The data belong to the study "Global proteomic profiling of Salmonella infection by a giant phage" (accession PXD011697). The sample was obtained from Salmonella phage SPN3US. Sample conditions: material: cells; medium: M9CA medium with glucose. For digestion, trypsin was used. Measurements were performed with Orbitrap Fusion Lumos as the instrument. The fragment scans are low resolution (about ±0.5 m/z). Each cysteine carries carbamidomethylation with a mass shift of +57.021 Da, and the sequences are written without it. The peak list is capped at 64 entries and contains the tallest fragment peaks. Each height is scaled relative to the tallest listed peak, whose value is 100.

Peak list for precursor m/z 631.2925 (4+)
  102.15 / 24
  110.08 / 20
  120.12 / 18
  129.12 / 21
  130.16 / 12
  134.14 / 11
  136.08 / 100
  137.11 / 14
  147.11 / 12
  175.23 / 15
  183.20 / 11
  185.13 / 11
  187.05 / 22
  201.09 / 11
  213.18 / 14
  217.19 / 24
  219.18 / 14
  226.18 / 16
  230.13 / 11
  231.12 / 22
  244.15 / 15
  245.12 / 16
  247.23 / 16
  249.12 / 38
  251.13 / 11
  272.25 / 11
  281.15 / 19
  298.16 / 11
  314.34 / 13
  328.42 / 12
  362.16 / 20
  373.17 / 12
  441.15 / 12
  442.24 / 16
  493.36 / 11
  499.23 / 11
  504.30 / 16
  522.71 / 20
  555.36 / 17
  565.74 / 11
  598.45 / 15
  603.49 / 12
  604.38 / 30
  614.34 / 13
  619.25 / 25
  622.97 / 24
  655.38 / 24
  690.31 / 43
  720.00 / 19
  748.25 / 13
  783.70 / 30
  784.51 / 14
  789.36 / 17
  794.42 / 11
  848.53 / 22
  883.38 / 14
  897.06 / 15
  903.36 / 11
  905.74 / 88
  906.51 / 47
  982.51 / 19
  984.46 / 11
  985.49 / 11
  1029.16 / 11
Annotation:
136.08 → immonium Y
905.74 → b17^2
249.12 → y2
604.38 → b17^3
783.70 → b15^2
655.38 → b5
231.12 → y2-H2O
129.12 → a1
110.08 → immonium H
120.12 → immonium F
748.25 → b14^2
328.42 → b5^2
441.15 → b3
134.14 → y1
984.46 → b9
Candidate sequences:
  RFHTLSGGKPQVEGAEDYTEADD, 90%
Elemental formula: C107H160N30O41 | Explained intensity: 36% | Bond coverage: 8 of 22 | Neutral mass: 2521.141 Da | Order not shown by the fragments: R1-H3, T4-L5, S6-K9, P10-G14, E16-D17, Y18-A21